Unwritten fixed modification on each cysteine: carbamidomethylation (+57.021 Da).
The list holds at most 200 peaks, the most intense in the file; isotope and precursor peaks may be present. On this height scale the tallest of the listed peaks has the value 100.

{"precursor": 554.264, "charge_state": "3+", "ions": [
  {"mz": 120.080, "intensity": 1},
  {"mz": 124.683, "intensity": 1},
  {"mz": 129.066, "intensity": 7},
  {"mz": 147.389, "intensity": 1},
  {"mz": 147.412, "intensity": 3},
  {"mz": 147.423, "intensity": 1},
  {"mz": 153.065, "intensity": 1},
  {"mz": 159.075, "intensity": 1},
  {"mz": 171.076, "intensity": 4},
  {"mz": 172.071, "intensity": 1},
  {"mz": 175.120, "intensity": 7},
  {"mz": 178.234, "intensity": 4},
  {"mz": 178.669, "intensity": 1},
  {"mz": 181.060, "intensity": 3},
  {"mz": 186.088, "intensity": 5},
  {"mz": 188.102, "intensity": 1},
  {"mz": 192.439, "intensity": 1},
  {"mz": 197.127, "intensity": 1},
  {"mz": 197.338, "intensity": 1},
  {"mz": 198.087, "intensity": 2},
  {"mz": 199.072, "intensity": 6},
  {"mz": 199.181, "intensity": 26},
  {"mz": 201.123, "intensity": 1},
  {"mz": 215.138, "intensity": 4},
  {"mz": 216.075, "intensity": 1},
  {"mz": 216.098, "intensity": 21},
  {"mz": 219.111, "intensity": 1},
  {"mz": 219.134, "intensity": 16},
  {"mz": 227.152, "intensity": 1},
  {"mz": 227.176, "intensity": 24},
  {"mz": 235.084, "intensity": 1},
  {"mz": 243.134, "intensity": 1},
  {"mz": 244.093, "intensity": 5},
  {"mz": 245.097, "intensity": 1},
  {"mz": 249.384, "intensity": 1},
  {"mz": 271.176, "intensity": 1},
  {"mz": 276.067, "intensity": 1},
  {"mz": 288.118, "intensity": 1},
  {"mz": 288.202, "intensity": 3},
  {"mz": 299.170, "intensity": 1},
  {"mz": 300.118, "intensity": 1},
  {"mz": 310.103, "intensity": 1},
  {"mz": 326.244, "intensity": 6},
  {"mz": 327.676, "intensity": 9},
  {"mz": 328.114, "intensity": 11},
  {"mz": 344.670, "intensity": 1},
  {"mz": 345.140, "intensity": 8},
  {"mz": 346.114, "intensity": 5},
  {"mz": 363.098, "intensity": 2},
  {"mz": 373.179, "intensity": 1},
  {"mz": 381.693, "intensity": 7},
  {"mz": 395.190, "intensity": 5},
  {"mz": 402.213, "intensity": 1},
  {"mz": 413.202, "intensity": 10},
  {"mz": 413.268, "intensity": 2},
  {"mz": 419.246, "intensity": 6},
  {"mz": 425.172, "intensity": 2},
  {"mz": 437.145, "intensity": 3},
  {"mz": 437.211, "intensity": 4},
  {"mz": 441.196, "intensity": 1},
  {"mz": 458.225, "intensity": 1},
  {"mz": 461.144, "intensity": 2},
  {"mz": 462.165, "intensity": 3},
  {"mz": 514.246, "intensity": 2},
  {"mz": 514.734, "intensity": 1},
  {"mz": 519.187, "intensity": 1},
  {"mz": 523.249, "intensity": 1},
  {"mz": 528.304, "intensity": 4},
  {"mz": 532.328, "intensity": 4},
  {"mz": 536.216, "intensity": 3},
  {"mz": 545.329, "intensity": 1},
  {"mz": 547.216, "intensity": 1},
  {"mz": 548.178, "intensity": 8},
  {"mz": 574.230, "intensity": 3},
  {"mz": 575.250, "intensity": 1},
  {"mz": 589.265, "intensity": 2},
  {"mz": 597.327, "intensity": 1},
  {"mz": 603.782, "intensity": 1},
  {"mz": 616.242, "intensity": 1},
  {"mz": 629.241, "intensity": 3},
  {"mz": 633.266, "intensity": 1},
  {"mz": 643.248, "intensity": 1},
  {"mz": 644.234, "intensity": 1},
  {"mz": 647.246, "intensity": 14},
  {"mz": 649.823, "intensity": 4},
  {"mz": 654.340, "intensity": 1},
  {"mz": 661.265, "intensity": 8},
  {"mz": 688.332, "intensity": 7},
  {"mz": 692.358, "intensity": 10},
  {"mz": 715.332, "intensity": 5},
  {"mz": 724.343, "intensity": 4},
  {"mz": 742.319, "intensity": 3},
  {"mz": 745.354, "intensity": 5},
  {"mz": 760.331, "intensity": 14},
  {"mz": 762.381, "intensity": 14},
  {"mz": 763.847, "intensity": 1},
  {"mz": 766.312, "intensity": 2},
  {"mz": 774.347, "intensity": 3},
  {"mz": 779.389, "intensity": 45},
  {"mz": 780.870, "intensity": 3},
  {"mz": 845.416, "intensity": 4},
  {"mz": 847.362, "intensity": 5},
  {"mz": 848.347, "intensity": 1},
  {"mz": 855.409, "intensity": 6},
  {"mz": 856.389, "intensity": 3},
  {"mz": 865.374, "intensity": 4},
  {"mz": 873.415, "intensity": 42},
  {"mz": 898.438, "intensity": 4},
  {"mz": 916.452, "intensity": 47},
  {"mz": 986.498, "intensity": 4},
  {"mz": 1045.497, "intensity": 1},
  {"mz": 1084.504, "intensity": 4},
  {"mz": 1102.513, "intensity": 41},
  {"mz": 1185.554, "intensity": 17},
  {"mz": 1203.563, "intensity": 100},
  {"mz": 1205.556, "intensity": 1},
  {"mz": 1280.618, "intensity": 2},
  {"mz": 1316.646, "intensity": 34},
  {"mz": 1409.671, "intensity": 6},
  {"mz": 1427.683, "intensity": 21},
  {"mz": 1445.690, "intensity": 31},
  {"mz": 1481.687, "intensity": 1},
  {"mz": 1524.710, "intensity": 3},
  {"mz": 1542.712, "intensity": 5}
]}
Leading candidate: TNELTGEHSCIMLR
Match probability: 99%
Next best: none
Modified residues: only the fixed ones | Chemical formula: C67H113N21O24S2 | Monoisotopic mass: 1659.7709 Da | Bond coverage: 12 of 13 | Source protein: RNA cytidine acetyltransferase (LOC113500035, A0A7E5W744) | Protein's organism: Trichoplusia ni
Labelled peaks: 159.075 internal TG, 175.120 y1, 188.102 a2, 197.127 internal LT-H2O, 198.087 b2-H2O, 199.072 b2-NH3, 215.138 internal LT, 216.098 b2, 243.134 internal EL, 244.093 internal NE, 245.097 internal NE 13C, 271.176 y2-NH3, 288.118 internal TGE, 288.202 y2, 328.114 b3-NH3, 345.140 b3, 402.213 y3-NH3, 419.246 y3, 441.196 b4-NH3, 458.225 b4, 514.246 y8-H2O++, 514.734 y8-NH3++, 523.249 y8++, 532.328 y4, 649.823 y11-H2O++, 692.358 y5, 779.389 y6, 865.374 b8-NH3, 898.438 y7-H2O, 916.452 y7, 1045.497 y8, 1084.504 y9-H2O, 1102.513 y9, 1185.554 y10-H2O, 1203.563 y10, 1316.646 y11, 1427.683 y12-H2O, 1445.690 y12, 1542.712 y13-NH3

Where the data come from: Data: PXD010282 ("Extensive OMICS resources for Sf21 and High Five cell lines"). Species in the dataset: Spodoptera frugiperda and Trichoplusia ni. Experimental condition: strain: High Five; material: cells; extract: tryptic peptides, high pH reversed-phase prefractionated; method: MaxQuant Andromeda peak list, HCD FTMS. The peptides come from proteins digested with trypsin. The software merged each recognised isotope cluster into one peak at charge 1.